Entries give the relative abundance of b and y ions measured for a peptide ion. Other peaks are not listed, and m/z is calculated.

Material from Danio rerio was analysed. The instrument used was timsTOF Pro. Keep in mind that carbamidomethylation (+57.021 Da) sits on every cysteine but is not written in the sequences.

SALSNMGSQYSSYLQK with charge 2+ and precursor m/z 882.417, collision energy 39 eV
272.160 ... 65% "b3";
275.171 ... 26% "y2";
359.193 ... 56% "b4";
388.255 ... 89% "y3";
473.235 ... 24% "b5";
551.319 ... 97% "y4";
604.276 ... 100% "b6";
638.351 ... 19% "y5";
661.297 ... 59% "b7";
725.383 ... 18% "y6";
748.329 ... 36% "b8";
876.388 ... 6% "b9";
888.446 ... 16% "y7";
1016.505 ... 13% "y8";
1039.451 ... 36% "b10";
1103.537 ... 44% "y9";
1126.483 ... 17% "b11";
1160.558 ... 6% "y10";
1213.515 ... 10% "b12";
1291.599 ... 31% "y11";
1405.642 ... 18% "y12"

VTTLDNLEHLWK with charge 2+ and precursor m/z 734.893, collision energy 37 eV
333.192 ... 86% "y2";
415.255 ... 98% "b4";
530.282 ... 23% "b5";
583.335 ... 100% "y4";
712.378 ... 58% "y5";
757.409 ... 44% "b7";
825.462 ... 100% "y6";
1167.616 ... 23% "y9"

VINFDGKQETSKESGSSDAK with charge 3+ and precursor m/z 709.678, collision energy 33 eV
213.160 ... 11% "b2";
218.150 ... 12% "y2";
327.203 ... 100% "b3";
333.177 ... 22% "y3";
420.209 ... 34% "y4";
454.720 ... 14% "y9^2";
474.271 ... 28% "b4";
498.236 ... 26% "y10^2";
507.241 ... 21% "y5";
548.759 ... 30% "y11^2";
564.262 ... 5% "y6";
589.298 ... 27% "b5";
613.281 ... 26% "y12^2";
646.320 ... 31% "b6";
651.294 ... 16% "y7";
677.310 ... 36% "y13^2";
738.870 ... 27% "b13^2";
741.358 ... 23% "y14^2";
769.868 ... 32% "y15^2";
774.414 ... 15% "b7";
780.337 ... 24% "y8";
782.386 ... 19% "b14^2";
810.897 ... 18% "b15^2";
827.382 ... 26% "y16^2";
897.929 ... 20% "b17^2";
900.916 ... 27% "y17^2";
908.432 ... 21% "y9";
955.442 ... 28% "b18^2";
957.937 ... 94% "y18^2";
990.961 ... 23% "b19^2";
995.464 ... 27% "y10";
1014.479 ... 16% "y19^2";
1031.516 ... 26% "b9";
1096.512 ... 5% "y11";
1225.554 ... 5% "y12";
1353.613 ... 6% "y13"

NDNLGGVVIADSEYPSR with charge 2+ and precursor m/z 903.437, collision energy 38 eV
230.077 ... 29% "b2";
344.120 ... 48% "b3";
359.204 ... 78% "y3";
457.204 ... 100% "b4";
514.226 ... 42% "b5";
522.267 ... 81% "y4";
571.247 ... 24% "b6";
651.310 ... 48% "y5";
670.315 ... 67% "b7";
738.342 ... 44% "y6";
769.384 ... 9% "b8";
853.369 ... 43% "y7";
882.468 ... 20% "b9";
924.406 ... 69% "y8";
953.505 ... 9% "b10";
1037.490 ... 33% "y9";
1136.558 ... 12% "y10";
1292.648 ... 10% "y12";
1349.670 ... 10% "y13";
1447.670 ... 12% "b14"